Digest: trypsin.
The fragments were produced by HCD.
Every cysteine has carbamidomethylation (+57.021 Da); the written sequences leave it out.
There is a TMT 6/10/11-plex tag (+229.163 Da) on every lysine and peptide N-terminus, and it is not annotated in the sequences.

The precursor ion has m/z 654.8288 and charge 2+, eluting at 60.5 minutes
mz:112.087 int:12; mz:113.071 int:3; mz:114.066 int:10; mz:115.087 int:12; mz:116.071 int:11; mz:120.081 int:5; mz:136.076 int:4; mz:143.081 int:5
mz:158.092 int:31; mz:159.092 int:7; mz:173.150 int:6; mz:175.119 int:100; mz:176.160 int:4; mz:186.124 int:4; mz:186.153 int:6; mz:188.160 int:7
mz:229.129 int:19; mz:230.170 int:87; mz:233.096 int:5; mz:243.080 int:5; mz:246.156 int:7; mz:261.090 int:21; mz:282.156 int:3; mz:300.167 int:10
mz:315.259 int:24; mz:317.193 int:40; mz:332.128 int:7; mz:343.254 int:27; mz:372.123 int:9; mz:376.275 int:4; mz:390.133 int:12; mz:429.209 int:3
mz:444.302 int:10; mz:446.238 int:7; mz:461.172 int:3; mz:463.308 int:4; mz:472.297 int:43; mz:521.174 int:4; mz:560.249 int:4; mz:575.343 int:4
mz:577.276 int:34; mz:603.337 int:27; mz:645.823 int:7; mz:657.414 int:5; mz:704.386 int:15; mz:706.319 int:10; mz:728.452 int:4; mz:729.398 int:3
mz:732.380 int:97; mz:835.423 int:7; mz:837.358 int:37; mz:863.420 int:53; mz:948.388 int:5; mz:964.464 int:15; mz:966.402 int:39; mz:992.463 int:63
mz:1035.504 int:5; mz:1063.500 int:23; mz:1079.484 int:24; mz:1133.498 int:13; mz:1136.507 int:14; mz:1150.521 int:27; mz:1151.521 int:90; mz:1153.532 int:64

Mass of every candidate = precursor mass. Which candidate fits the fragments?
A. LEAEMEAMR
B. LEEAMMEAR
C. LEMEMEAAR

Option C. Counting the matched b and y ions gives 5 for A, 7 for B and 15 for C.

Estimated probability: 99%
Identified fragments: 175.12 -> y1 | 732.38 -> b4 | 230.17 -> tag ion | 992.46 -> b6 | 863.42 -> b5 | 472.30 -> b2 | 317.19 -> y3 | 966.40 -> y8 | 837.36 -> y7 | 577.28 -> y5 | 158.09 -> y1-NH3 | 603.34 -> b3 | 343.25 -> b1 | 315.26 -> a1 | 1063.50 -> b7 | 261.09 -> int(EM) | 229.13 -> y2-NH3 | 704.39 -> a4 | 964.46 -> a6 | 115.09 -> int(AA-CO) | 390.13 -> int(EME) | 112.09 -> imm. R-NH3 | 444.30 -> a2 | 300.17 -> y3-NH3 | 706.32 -> y6 | 372.12 -> int(EME-H2O) | 835.42 -> a5 | 246.16 -> y2 | 332.13 -> int(MEA) | 446.24 -> y4 | 645.82 -> prec-H2O++ | 948.39 -> y8-H2O | 233.10 -> int(EM-CO) | 1035.50 -> a7 | 143.08 -> int(AA) | 243.08 -> int(EM-H2O) | 575.34 -> a3 | 521.17 -> int(EMEM) | 560.25 -> y5-NH3 | 429.21 -> y4-NH3 | 461.17 -> int(EMEA)